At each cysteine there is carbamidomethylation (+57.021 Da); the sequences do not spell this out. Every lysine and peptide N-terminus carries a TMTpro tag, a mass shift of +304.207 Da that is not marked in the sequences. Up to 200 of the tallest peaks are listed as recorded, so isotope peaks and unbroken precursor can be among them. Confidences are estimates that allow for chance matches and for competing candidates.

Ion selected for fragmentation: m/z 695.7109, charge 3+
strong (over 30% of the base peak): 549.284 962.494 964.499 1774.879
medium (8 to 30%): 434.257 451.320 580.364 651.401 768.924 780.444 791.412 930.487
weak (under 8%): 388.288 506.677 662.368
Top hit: EDIERMVQEAEK
Confidence: very strong
PTMs: only the fixed ones; Chemical formula: C76[13C]14H151N19[15N]4O30S; Monoisotopic mass: 2084.1069 Da; Error: +1.9 ppm; Matched intensity: 45%; Bond coverage: 8 of 11; Source protein: Heat shock cognate 71 kDa protein (HSPA8, P11142); Organism: Homo sapiens; Precursor neutral mass: 2084.111 Da; Residues whose order the peaks leave open: R5-Q8
Fragment ions:
y1 451.320
y2 580.364
y3 651.401
y4 780.444
y10^2 768.924
b1 434.257
b2 549.284
b3 662.368
b4 791.412
b5-NH3 930.487

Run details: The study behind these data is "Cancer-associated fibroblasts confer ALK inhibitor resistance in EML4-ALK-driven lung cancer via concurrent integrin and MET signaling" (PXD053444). The sample under study is from Homo sapiens. Protein digestion was performed with trypsin. The experiment used Q Exactive as its mass spectrometer.